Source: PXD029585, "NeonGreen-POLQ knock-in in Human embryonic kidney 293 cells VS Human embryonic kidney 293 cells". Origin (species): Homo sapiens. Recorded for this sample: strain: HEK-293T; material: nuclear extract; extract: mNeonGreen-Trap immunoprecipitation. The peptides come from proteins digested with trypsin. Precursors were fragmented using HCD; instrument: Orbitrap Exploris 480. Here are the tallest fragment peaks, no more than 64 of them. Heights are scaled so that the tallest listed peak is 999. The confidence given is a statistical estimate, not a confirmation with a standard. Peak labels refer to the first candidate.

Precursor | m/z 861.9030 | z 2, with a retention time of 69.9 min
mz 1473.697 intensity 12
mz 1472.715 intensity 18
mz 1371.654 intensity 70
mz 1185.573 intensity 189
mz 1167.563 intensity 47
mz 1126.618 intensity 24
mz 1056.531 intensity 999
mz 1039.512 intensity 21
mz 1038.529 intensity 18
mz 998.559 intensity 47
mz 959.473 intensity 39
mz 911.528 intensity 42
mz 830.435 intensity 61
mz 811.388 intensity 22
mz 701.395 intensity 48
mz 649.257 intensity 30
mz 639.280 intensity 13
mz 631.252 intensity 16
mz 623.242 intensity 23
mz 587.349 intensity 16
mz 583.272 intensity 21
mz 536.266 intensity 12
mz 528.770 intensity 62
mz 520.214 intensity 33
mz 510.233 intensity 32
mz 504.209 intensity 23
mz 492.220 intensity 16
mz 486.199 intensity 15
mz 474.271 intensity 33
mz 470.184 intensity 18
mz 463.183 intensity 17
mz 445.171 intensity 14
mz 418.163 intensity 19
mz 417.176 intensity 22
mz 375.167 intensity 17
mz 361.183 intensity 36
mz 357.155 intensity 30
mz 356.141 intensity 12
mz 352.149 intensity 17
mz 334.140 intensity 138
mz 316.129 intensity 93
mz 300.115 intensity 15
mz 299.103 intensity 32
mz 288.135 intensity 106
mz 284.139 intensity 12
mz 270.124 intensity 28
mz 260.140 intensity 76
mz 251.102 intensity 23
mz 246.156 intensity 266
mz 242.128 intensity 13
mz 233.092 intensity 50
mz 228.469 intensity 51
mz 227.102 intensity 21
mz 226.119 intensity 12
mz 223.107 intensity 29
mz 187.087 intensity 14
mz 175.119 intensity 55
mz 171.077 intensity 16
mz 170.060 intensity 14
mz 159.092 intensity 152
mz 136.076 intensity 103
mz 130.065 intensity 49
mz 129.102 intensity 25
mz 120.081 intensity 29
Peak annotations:
m/z 175.119: y1+
m/z 246.156: y2+
m/z 361.183: y3+
m/z 474.271: y4+
m/z 587.349: y5+
m/z 701.395: y6+
m/z 830.435: y7+
m/z 959.473: y8+
m/z 1056.531: y9+
m/z 528.770: y9++
m/z 1185.573: y10+
m/z 1371.654: y11+
m/z 1472.715: y12+
m/z 251.102: b2+
m/z 352.149: b3+
m/z 1038.529: y9-H2O+
m/z 1039.512: y9-NH3+
m/z 1167.563: y10-H2O+
m/z 233.092: b2-H2O+
m/z 334.140: b3-H2O+
m/z 520.214: b4-H2O+
m/z 649.257: b5-H2O+
m/z 223.107: a2+
m/z 227.102: int(EP)
m/z 260.140: int(TW-CO)
m/z 270.124: int(TW-H2O)
m/z 288.135: int(TW)
m/z 316.129: int(WE)
m/z 357.155: int(STW-H2O)
m/z 375.167: int(STW)
m/z 417.176: int(TWE)
m/z 504.209: int(STWE)
m/z 583.272: int(PEENI)
m/z 136.076: imm. Y
m/z 159.092: imm. W
Peptide call: YSTWEPEENILDAR, near certain
Formula: C76H111N19O27 | Calculated monoisotopic mass: 1721.7897 Da | Mass error: +1.0 ppm | Source protein: Chromobox protein homolog 8 (CBX8, Q9HC52) | Residues: 39-52 | Residues the ladder does not order: Y1-S2